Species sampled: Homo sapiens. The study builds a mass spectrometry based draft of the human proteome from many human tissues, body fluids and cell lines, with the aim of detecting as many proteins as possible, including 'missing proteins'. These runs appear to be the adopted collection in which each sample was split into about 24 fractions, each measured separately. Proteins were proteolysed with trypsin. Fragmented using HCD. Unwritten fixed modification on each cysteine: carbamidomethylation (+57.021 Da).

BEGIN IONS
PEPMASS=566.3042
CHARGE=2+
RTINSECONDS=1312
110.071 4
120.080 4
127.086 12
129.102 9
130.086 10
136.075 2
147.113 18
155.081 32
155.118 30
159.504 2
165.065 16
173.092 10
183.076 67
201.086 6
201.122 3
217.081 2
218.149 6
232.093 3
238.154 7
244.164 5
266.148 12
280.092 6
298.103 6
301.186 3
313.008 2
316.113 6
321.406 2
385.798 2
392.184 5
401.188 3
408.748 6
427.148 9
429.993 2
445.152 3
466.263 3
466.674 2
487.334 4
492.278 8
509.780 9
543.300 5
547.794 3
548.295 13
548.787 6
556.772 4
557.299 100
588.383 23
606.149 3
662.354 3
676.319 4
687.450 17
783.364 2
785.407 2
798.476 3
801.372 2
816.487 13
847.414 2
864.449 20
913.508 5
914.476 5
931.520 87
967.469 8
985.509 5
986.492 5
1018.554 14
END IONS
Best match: (ac)-ASDEVTRLAK
Estimated probability: 0.99
Modified residues: acetylation on the N-terminus
Theoretical neutral mass: 1130.5932 Da
Precursor mass error: +0.6 ppm
Intensity explained: 64%
Protein's organism: Homo sapiens
Observed mass: 1130.594 Da
Order not fixed by the main ion series: none
Annotated peaks:
m/z 557.299: precursor-H2O²⁺
m/z 931.520: y8
m/z 183.076: b2-H2O
m/z 588.383: y5
m/z 147.113: y1
m/z 687.450: y6
m/z 1018.554: y9
m/z 816.487: y7
m/z 130.086: y1-NH3
m/z 173.092: a2
m/z 427.148: b4-H2O
m/z 129.102: y1-H2O
m/z 509.780: y9²⁺
m/z 201.086: b2
m/z 298.103: b3-H2O
m/z 316.113: b3
m/z 218.149: y2
m/z 408.748: y7²⁺
m/z 913.508: y8-H2O
m/z 392.184: b7-H2O²⁺
m/z 487.334: y4
m/z 445.152: b4
m/z 466.263: y8²⁺
m/z 401.188: b7²⁺
m/z 201.122: y2-NH3
m/z 798.476: y7-H2O
m/z 801.372: b7
m/z 783.364: b7-H2O